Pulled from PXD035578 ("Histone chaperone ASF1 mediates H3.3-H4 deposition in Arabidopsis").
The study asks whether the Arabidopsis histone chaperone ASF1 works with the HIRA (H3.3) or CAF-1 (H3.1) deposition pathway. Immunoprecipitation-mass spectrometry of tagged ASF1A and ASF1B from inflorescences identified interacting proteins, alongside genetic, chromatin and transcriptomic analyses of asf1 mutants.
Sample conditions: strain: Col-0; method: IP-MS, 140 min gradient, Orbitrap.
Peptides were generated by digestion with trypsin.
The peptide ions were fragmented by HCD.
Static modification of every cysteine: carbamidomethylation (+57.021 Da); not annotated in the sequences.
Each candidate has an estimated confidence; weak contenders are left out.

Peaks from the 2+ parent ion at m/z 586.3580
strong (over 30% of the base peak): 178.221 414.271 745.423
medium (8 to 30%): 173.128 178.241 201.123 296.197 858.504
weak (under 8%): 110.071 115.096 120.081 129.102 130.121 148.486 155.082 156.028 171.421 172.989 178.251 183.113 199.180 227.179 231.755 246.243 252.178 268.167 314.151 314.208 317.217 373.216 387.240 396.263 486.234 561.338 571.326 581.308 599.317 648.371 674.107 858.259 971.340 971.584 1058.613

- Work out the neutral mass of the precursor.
  Subtract 1.00728 from the m/z and multiply the result by 2: 1170.701 Da.

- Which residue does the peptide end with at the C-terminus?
  K (lysine).

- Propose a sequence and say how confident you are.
  ITVLPSFPGIK
Certainty: 99%

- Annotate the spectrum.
  317.217 -> y3, 414.271 -> y4, 561.338 -> y5, 648.371 -> y6, 745.423 -> y7, 373.216 -> y7^2+, 858.504 -> y8, 1058.613 -> y10, 314.208 -> b3, 129.102 -> y1-18, 396.263 -> y4-18, 296.197 -> b3-18, 155.082 -> internal-PG, 173.128 -> internal-TV-28, 183.113 -> internal-TV-18, 201.123 -> internal-TV, 268.167 -> internal-PGI, 486.234 -> internal-PSFPG, 599.317 -> internal-PSFPGI, 120.081 -> imm. F

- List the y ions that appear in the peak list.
  y3, y4, y5, y6, y7, y8 and y10.

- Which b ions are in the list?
  b3.

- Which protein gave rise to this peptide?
  Is a member of the PF|00364 Biotin-requiring enzymes family (BLP1, Q8VZ68), residues 261 to 271 (shared; other genes: 1).